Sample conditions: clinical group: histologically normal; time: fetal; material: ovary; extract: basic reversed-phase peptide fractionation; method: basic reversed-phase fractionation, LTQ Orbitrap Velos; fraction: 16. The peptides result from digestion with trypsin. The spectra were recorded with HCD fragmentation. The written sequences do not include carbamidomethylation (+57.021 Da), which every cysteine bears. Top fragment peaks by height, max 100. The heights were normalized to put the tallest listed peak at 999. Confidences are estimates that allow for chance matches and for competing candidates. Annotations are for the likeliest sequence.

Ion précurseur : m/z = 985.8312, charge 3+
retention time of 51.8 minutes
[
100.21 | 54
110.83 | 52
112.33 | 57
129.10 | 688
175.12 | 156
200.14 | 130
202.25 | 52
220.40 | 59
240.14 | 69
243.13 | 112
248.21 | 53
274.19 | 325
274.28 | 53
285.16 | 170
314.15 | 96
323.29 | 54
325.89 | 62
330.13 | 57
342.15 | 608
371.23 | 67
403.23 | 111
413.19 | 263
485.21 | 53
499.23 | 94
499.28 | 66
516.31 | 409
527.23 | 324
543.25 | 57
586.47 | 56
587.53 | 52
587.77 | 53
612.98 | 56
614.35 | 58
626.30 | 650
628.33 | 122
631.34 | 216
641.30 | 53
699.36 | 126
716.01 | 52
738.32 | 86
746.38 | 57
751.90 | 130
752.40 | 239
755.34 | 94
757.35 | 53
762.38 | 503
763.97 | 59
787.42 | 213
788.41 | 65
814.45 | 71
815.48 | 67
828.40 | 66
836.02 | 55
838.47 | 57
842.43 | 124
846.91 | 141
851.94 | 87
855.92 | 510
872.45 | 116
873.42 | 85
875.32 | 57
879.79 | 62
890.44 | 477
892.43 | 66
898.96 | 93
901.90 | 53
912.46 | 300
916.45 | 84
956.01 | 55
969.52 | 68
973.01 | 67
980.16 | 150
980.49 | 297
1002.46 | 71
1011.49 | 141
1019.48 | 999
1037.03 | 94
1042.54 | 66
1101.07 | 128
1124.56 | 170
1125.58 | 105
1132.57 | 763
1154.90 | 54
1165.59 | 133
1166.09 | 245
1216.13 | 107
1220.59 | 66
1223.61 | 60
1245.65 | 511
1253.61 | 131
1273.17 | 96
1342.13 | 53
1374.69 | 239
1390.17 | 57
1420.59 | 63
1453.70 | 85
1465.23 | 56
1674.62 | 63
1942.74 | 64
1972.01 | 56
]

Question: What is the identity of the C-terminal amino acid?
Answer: Arginine (R)

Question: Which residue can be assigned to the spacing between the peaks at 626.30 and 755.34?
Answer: The step is 129.04; glutamate (E) has residue mass 129.04 and matches it.

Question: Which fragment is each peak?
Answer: {"175.12": "y1", "274.19": "y2", "403.23": "y3", "516.31": "y4", "631.34": "y5", "762.38": "y6", "890.44": "y7", "1019.48": "y8", "1132.57": "y9", "1245.65": "y10", "1374.69": "y11", "751.90": "y12^2", "787.42": "y13^2", "851.94": "y14^2", "916.45": "y15^2", "973.01": "y16^2", "1037.03": "y17^2", "1101.07": "y18^2", "1165.59": "y19^2", "342.15": "b3", "413.19": "b4", "527.23": "b5", "626.30": "b6", "755.34": "b7", "1011.49": "b9", "1124.56": "b10", "1253.61": "b11", "1453.70": "b13", "855.92": "b15^2", "912.46": "b16^2", "1220.59": "b21^2", "499.28": "y4-NH3", "873.42": "y7-NH3", "1002.46": "y8-NH3", "738.32": "b7-NH3", "846.91": "b15-H2O^2", "314.15": "a3", "499.23": "a5", "980.16": "precursor-NH3^3", "200.14": "internal AK", "243.13": "internal LE", "285.16": "internal VAN", "330.13": "internal EEA", "371.23": "internal KEL", "980.49": "precursor-NH3^3 isotope", "1166.09": "y19^2 isotope"}

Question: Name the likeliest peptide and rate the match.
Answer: (-17.03)-QMVANVEKQLEEAKELLEQMDLEVR
Match probability: 0.99

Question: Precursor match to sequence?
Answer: With a calculated m/z of 985.8316, the error comes to -0.4 ppm.

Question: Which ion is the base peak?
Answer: The peak at m/z 1019.48 comes from y8, that is, the last 8 residues (EQMDLEVR), charge 1+.

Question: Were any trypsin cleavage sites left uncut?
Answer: 2, after K8 and K14.

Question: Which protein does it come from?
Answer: Vesicle transport through interaction with t-SNAREs homolog 1A (VTI1A, Q96AJ9), residues 36 to 60.